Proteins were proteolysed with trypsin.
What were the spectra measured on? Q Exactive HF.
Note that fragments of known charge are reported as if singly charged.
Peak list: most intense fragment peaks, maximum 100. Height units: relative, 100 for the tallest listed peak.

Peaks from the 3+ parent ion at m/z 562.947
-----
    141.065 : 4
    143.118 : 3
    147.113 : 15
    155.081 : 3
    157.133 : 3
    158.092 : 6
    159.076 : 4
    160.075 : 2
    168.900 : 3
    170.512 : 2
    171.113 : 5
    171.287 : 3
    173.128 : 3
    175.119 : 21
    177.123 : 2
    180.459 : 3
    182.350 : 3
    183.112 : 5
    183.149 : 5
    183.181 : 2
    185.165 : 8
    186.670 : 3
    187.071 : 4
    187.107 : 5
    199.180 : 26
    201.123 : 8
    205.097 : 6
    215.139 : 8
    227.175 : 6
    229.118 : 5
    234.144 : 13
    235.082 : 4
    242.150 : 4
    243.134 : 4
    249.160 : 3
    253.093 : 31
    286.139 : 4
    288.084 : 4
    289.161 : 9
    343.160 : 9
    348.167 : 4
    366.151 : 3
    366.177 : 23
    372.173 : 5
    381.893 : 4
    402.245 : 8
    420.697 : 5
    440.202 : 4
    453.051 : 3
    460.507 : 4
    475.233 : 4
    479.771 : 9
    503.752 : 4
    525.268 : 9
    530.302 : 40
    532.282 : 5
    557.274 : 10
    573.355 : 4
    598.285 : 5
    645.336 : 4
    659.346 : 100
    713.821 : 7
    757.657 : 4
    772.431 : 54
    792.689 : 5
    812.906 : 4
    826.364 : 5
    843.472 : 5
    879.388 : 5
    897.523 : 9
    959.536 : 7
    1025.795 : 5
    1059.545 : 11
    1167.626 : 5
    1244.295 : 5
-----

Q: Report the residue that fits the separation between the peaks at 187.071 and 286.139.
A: Measured gap 99.068 versus residue mass 99.068: a match to valine (V).

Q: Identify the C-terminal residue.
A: Arginine, symbol R.

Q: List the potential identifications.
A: ADVGDAVDTALEQLNR [very strong, 99%]

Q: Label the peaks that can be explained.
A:
143.12 → internal-AV-CO
158.09 → y1-NH3+
159.08 → a2+
171.11 → internal-AV
175.12 → y1+
187.07 → b2+
215.14 → internal-LE-CO
242.15 → internal-QL
243.13 → internal-LE
286.14 → b3+
289.16 → y2+
343.16 → b4+
402.25 → y3+
530.30 → y4+
557.27 → precursor-NH3+++
659.35 → y5+
772.43 → y6+
826.36 → b9-H2O+
843.47 → y7+
1059.55 → y9+

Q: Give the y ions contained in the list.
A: y1, y2, y3, y4, y5, y6, y7 and y9.

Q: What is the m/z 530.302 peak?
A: The peak at m/z 530.302 is assigned to y4+, which represents the last 4 residues (QLNR), charge 1+.

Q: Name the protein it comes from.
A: Hexosyltransferase (mKIAA1402, Q80TE1), residues 416 to 431; the same sequence is also encoded elsewhere (other genes: 1).